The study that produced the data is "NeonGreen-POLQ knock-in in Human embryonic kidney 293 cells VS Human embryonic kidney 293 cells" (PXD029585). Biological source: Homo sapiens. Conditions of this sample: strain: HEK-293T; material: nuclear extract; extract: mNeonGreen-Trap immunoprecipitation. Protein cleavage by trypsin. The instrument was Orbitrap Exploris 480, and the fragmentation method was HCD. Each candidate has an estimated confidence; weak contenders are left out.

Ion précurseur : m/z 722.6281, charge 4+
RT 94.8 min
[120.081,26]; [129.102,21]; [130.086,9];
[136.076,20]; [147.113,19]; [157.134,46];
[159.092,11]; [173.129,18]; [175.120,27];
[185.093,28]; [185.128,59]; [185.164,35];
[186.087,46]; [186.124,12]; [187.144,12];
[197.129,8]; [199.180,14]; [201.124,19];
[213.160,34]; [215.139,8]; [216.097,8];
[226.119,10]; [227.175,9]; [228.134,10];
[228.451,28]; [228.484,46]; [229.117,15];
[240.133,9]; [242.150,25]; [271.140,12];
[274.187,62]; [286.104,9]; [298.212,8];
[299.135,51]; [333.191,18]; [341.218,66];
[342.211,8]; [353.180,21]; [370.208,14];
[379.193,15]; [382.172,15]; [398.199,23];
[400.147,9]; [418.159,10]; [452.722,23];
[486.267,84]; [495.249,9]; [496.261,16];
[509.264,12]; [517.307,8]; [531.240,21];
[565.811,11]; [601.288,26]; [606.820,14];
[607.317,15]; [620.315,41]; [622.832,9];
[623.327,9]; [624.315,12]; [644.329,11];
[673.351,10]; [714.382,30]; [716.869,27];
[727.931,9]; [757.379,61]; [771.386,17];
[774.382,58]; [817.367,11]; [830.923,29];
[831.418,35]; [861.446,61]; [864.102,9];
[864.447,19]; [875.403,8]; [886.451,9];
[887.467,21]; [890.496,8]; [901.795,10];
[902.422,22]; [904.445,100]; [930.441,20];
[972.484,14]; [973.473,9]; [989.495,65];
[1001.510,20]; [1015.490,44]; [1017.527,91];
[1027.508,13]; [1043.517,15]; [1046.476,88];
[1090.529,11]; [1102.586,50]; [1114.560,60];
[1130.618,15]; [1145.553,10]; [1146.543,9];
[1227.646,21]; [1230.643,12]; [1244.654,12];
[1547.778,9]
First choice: LALSEEDKEVIIDSTNIIFHCAATVR, 99%
Chemical formula: C126H207N33O42S
Monoisotopic mass: 2886.4797 Da
Precursor error: +1.2 ppm
Share of listed intensity explained: 44%
Bonds covered: 18 of 25
Protein: Fatty acyl-CoA reductase 1 (FAR1, Q8WVX9)
Residues: 91-116
Organism: Homo sapiens
Assigned peaks: 175.120: y1 | 274.187: y2 | 517.307: y5 | 620.315: y6 | 757.379: y7 | 379.193: y7(2+) | 904.445: y8 | 452.722: y8(2+) | 1017.527: y9 | 509.264: y9(2+) | 1130.618: y10 | 565.811: y10(2+) | 1244.654: y11 | 622.832: y11(2+) | 673.351: y12(2+) | 716.869: y13(2+) | 1547.778: y14 | 774.382: y14(2+) | 830.923: y15(2+) | 887.467: y16(2+) | 1001.510: y18(2+) | 864.102: y23(3+) | 901.795: y24(3+) | 185.128: b2 | 298.212: b3 | 886.451: b8 | 1015.490: b9 | 1114.560: b10 | 1227.646: b11 | 157.134: a2 | 341.218: internal-NII | 418.159: internal-DSTN | 120.081: imm(F) | 831.418: y15(2+) isotope